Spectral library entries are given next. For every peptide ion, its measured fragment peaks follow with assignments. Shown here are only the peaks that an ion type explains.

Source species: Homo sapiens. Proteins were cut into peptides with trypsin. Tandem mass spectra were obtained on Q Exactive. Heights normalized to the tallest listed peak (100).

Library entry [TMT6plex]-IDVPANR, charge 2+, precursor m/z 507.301
112.087; I=9 immonium R-17
141.102; I=10 PA-28 internal
158.092; I=15 y_1-17
169.097; I=12 PA internal
175.119; I=48 y_1
197.128; I=3 VP internal
230.170; I=79 tag ion
272.135; I=16 y_2-17
283.139; I=14 PAN internal
289.161; I=4 y_2
315.259; I=13 a_1
343.172; I=4 y_3-17
343.253; I=13 b_1
440.224; I=28 y_4-17
457.251; I=25 y_4
458.280; I=100 b_2
529.353; I=13 a_3
539.293; I=12 y_5-17
556.319; I=75 y_5
557.349; I=54 b_3
654.401; I=6 b_4
671.345; I=11 y_6
697.442; I=5 a_5
725.438; I=7 b_5
P(correct): 99%